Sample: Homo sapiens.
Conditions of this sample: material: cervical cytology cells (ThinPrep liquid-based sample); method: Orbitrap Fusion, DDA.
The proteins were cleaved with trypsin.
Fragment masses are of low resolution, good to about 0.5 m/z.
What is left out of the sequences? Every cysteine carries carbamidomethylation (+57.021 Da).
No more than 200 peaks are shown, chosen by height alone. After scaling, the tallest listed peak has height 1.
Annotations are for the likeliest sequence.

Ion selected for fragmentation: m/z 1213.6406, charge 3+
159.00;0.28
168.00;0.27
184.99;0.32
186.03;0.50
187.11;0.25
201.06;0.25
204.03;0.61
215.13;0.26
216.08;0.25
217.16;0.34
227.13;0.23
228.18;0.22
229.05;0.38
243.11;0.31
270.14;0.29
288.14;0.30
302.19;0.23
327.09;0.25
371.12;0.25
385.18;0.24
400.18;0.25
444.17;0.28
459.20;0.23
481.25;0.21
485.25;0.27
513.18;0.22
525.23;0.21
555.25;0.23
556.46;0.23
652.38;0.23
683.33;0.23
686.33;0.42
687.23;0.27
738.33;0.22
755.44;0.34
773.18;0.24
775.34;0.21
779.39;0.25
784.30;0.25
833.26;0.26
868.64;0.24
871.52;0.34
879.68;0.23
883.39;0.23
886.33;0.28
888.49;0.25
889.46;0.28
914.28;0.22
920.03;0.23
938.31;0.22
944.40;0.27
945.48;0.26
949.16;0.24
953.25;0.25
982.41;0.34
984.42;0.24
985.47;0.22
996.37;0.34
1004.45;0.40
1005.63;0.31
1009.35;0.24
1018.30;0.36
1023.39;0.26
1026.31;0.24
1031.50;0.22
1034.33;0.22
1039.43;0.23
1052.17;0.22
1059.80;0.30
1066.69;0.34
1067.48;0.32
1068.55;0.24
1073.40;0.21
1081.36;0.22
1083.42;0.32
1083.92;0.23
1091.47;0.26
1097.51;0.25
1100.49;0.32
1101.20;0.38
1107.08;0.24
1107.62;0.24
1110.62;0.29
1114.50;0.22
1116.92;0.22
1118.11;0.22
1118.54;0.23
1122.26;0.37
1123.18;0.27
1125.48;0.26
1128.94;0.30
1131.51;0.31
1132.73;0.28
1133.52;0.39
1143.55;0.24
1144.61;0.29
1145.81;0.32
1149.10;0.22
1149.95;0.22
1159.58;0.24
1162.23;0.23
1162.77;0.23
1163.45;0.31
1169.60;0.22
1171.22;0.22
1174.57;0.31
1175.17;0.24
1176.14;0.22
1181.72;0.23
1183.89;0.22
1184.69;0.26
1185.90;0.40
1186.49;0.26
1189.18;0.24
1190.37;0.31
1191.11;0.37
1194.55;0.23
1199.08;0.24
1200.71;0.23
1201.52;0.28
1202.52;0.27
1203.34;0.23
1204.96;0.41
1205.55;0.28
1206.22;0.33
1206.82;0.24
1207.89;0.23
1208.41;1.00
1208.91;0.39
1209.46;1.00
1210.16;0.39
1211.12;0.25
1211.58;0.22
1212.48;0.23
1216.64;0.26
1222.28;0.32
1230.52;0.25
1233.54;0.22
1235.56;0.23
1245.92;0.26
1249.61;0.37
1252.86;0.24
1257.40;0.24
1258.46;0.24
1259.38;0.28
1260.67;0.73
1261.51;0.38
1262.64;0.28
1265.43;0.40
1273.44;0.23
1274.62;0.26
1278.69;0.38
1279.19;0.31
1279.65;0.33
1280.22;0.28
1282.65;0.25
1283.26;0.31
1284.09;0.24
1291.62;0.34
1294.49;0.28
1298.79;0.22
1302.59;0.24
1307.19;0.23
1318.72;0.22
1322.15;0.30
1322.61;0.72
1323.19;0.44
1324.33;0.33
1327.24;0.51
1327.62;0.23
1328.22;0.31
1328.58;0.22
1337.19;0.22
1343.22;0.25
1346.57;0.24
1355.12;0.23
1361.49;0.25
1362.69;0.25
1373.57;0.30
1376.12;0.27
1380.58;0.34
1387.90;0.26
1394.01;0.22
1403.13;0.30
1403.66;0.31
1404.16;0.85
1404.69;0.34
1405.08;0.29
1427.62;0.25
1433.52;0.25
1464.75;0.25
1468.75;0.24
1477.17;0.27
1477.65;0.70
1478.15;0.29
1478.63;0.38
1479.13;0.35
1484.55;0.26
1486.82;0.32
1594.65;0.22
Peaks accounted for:
459.20: b4+
555.25: b5-H2O+
686.33: b6+
775.34: y7+
833.26: b7+
889.46: y8+
996.37: b8+
1004.45: y9+
1005.63: y9+ isotope
1083.42: b9+
1133.52: b21++
1190.37: b22++
1260.67: y12+
1261.51: y12+ isotope
1278.69: y25++
1322.61: y26++
1362.69: b12-H2O+
1373.57: y13+
1380.58: b12+
1404.16: y27++
1477.65: y28++
1486.82: y14+
Putative peptide: SKENNIFYSPISITSALGMVLLGAKDNTAQQISK (0.90)
PTMs: none
Formula: C160H264N42O52S
Calculated monoisotopic mass: 3637.9025 Da
Precursor mass error: -0.7 ppm
Cleavages seen: 12 of 33
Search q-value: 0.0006
Organism: Homo sapiens
Precursor neutral mass: 3637.900 Da